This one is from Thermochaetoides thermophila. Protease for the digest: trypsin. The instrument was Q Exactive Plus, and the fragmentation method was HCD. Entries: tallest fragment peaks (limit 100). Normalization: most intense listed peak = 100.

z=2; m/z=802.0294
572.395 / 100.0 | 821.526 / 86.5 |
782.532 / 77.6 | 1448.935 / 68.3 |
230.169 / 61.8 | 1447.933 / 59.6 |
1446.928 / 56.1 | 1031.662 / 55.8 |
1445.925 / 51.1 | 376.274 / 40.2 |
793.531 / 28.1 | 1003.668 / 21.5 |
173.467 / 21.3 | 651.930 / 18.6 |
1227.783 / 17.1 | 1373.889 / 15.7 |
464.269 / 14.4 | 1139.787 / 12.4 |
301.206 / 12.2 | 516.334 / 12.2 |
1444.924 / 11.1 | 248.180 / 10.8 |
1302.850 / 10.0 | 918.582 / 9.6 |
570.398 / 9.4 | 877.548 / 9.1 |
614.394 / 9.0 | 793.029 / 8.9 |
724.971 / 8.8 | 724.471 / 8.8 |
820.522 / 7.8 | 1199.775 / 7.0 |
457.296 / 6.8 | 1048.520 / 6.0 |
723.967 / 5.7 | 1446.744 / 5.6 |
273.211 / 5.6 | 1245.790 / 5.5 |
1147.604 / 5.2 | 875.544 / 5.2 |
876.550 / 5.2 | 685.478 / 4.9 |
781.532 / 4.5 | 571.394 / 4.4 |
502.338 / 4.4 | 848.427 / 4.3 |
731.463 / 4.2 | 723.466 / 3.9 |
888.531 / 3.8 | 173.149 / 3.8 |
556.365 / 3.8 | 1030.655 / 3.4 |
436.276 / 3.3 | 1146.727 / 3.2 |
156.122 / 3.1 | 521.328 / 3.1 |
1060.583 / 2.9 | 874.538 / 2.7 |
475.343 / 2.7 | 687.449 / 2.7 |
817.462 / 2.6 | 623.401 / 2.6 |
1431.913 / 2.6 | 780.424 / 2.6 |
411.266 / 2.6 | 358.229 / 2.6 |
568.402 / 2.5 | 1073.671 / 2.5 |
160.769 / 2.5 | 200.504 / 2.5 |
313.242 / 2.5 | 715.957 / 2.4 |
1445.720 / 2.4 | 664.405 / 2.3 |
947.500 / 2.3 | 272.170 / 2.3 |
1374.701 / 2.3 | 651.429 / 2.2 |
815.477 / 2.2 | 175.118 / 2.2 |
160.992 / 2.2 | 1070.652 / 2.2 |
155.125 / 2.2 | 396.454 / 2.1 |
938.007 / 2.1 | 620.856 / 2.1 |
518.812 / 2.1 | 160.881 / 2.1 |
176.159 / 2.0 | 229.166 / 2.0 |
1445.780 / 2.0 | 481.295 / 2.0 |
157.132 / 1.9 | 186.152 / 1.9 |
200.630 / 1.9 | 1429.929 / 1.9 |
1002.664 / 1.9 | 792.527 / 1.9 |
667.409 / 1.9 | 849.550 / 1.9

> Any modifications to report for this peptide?
The answer is yes: a TMT 6/10/11-plex tag on the N-terminus, a TMT 6/10/11-plex tag on K3 and a TMT 6/10/11-plex tag on K8.

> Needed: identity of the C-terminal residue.
Lysine, i.e. K.

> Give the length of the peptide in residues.
8 residues in total.

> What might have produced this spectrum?
[+229.1629]-AYK[+229.1629]PIPVK[+229.1629] (99%)

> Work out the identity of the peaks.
{"y3": 572.40, "b3": 821.53, "y5": 782.53, "intact tag": 230.17, "b5": 1031.66, "y1": 376.27, "a5": 1003.67, "y7(2+)": 651.93, "b7": 1227.78, "b2": 464.27, "y6": 1139.79, "b1": 301.21, "b5(2+)": 516.33, "y7": 1302.85, "b4": 918.58, "y6(2+)": 570.40, "b7(2+)": 614.39, "parent-H2O(2+)": 793.03, "a1": 273.21, "y4": 685.48, "int. YK[+229.1629]PI": 731.46, "a2": 436.28, "int. YK[+229.1629]": 521.33, "y2": 475.34, "int. K[+229.1629]PI": 568.40}

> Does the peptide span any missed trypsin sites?
Missed cleavages: none.

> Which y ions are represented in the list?
y1, y2, y3, y4, y5, y6 and y7.